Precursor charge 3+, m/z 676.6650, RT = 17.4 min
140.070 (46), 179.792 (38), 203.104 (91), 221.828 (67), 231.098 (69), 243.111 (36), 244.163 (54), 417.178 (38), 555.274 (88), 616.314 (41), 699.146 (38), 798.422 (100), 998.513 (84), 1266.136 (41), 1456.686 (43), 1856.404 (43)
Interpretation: TENQVVETEEAPKEEAPK
Posterior probability: 0.60
Measured neutral mass: 2026.973 Da
Fragment assignments:
140.070 46 ?
179.792 38 ?
203.104 91 a(2)
221.828 67 ?
231.098 69 b(2)
243.111 36 internal-NQ
244.163 54 y(2)
417.178 38 ?
555.274 88 y(5)-H2O
616.314 41 ?
699.146 38 ?
798.422 100 y(7)
998.513 84 y(9)
1266.136 41 ?
1456.686 43 ?
1856.404 43 ?

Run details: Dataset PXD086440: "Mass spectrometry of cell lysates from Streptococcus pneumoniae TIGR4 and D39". The study covers Streptococcus pneumoniae TIGR4 and Streptococcus pneumoniae D39. Conditions of this sample: strain: TIGR4; genotype: wild type; material: cell lysate; extract: size-exclusion fractions 4-5, >10 kDa, SDS-PAGE band. The protease used was trypsin. Mass spectrometer: Q Exactive HF.